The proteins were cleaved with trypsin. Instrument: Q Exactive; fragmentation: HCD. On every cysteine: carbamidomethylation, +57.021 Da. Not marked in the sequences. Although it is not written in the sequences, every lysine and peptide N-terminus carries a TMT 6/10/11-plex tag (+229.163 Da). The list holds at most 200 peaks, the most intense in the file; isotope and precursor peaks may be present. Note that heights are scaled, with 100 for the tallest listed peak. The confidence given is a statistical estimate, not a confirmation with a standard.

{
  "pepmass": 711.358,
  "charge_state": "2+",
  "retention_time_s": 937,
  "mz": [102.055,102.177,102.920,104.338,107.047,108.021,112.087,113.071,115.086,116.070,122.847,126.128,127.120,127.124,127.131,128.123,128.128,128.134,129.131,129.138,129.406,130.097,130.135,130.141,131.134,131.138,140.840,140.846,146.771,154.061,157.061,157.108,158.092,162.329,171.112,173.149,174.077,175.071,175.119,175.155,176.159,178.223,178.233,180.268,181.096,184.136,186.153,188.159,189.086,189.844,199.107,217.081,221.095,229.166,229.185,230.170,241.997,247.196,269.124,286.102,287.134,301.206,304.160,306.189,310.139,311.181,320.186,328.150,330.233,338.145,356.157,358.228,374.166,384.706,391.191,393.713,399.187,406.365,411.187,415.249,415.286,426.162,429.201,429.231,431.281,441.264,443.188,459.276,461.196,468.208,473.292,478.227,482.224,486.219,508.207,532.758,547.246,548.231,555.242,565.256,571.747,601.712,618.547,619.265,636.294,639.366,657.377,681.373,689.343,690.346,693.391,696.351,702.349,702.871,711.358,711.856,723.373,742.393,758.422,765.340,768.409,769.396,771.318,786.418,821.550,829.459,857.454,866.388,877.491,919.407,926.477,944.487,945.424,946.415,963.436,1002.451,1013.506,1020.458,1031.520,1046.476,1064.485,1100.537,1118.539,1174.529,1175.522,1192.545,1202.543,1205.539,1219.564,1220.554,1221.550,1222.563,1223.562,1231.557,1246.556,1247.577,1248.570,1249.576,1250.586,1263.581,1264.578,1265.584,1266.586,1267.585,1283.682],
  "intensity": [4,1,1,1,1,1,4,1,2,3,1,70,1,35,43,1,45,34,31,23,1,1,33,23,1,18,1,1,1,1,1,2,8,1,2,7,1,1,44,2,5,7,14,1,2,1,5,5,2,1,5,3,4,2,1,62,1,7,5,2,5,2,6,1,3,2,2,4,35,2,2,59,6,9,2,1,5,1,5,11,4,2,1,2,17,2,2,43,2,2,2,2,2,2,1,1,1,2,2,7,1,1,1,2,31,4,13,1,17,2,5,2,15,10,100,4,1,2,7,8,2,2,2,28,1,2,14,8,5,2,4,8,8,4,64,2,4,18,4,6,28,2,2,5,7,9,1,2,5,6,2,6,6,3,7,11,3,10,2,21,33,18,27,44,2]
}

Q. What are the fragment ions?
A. [(175.119, "y1+ +R"), (304.160, "y2+ +E"), (391.191, "y3+ +S"), (478.227, "y4+ +S"), (565.256, "y5+ +S"), (636.294, "y6+ +A"), (765.340, "y7+ +E"), (866.388, "y8+ +T"), (963.436, "y9+ +P"), (482.224, "y9++"), (1064.485, "y10+ +T"), (358.228, "b1+ +Q"), (459.276, "b2+ +T"), (657.377, "b4+ +PT"), (786.418, "b5+ +E"), (857.454, "b6+ +A"), (944.487, "b7+ +S"), (1031.520, "b8+ +S"), (1118.539, "b9+ +S"), (157.108, "y1-H2O+"), (158.092, "y1-NH3+"), (287.134, "y2-NH3+"), (374.166, "y3-NH3+"), (461.196, "y4-NH3+"), (547.246, "y5-H2O+"), (548.231, "y5-NH3+"), (619.265, "y6-NH3+"), (310.139, "y6-NH3++"), (945.424, "y9-H2O+"), (946.415, "y9-NH3+"), (1046.476, "y10-H2O+"), (441.264, "b2-H2O+"), (639.366, "b4-H2O+"), (768.409, "b5-H2O+"), (769.396, "b5-NH3+"), (926.477, "b7-H2O+"), (1013.506, "b8-H2O+"), (1100.537, "b9-H2O+"), (330.233, "a1+"), (431.281, "a2+"), (758.422, "a5+"), (829.459, "a6+"), (702.349, "p-H2O++"), (711.358, "p++"), (157.061, "int(SS-H2O)"), (171.112, "int(TP-CO)"), (175.071, "int(SS)"), (181.096, "int(TP-H2O)"), (189.086, "int(SE-CO)"), (199.107, "int(TP)"), (217.081, "int(SE)"), (328.150, "int(PTE)"), (399.187, "int(PTEA)"), (429.201, "int(TPTE)"), (486.219, "int(PTEAS)"), (102.055, "imm(E)"), (112.087, "imm(R-NH3)"), (230.170, "cleaved tag"), (126.128, "reporter ion"), (127.120, "reporter ion"), (127.124, "reporter ion"), (127.131, "reporter ion"), (128.123, "reporter ion"), (128.128, "reporter ion"), (128.134, "reporter ion"), (129.131, "reporter ion"), (129.138, "reporter ion"), (130.135, "reporter ion"), (130.141, "reporter ion"), (131.134, "reporter ion"), (131.138, "reporter ion"), (711.856, "p++ isotope")]

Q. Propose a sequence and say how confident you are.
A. QTPTEASSSER, probability 0.99

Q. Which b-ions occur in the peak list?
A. b1, b2, b4, b5, b6, b7, b8 and b9.

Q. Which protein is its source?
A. TSC22 domain family protein 1 (Tsc22d1, P62501), residues 445 to 455.